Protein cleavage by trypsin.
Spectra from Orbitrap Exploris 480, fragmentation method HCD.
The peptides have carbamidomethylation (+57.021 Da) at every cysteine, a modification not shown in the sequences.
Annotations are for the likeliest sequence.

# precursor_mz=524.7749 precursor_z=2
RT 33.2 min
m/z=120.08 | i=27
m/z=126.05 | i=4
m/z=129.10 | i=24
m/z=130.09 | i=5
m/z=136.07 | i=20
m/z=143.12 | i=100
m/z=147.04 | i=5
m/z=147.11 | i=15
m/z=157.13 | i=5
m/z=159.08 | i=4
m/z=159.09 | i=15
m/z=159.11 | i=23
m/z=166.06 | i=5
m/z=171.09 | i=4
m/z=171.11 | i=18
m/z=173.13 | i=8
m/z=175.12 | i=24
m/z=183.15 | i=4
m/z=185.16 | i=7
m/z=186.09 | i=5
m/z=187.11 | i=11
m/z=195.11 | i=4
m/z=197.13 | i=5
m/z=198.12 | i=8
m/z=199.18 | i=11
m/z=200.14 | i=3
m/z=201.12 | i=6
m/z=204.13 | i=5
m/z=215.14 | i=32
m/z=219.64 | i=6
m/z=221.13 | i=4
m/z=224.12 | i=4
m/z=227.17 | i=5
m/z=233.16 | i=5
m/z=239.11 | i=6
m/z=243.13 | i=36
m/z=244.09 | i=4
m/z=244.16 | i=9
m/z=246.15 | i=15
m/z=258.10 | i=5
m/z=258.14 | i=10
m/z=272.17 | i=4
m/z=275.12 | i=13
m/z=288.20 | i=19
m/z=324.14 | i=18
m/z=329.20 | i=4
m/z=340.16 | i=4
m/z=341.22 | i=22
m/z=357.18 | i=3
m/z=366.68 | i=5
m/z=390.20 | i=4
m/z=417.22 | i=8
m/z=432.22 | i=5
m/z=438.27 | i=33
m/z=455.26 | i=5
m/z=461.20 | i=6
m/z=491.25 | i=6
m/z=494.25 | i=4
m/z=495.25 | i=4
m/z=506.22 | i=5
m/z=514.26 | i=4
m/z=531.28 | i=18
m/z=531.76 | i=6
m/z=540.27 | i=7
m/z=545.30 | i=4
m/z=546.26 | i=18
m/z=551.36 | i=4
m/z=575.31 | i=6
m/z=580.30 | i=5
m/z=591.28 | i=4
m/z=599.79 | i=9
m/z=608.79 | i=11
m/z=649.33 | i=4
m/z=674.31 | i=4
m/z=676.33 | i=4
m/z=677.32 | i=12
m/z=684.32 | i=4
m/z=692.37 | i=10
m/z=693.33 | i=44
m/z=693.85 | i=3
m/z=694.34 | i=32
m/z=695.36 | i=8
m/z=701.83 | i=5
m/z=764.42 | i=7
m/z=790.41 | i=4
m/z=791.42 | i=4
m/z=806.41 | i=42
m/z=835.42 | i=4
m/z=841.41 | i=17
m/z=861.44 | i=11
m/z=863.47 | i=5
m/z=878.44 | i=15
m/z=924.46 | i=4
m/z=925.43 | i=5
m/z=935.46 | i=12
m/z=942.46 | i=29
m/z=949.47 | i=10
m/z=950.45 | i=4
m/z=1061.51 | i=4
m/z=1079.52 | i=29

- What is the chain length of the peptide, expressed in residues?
  Length: 10 residues.

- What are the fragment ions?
  175.12,y1+ +R
246.15,y2+ +A
432.22,y4+ +AD
545.30,y5+ +I
692.37,y6+ +F
878.44,y8+ +AD
949.47,y9+ +A
171.11,b2+ +VA
143.12,a2+
120.08,immonium F

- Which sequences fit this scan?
  VAADFIADAR - fairly high
Likely also present: LEIFEQNR (2+, m/z 524.77): b2+ 243.13, y4+ 546.26, y5+ 693.33, y6+ 806.41, y7+ 935.46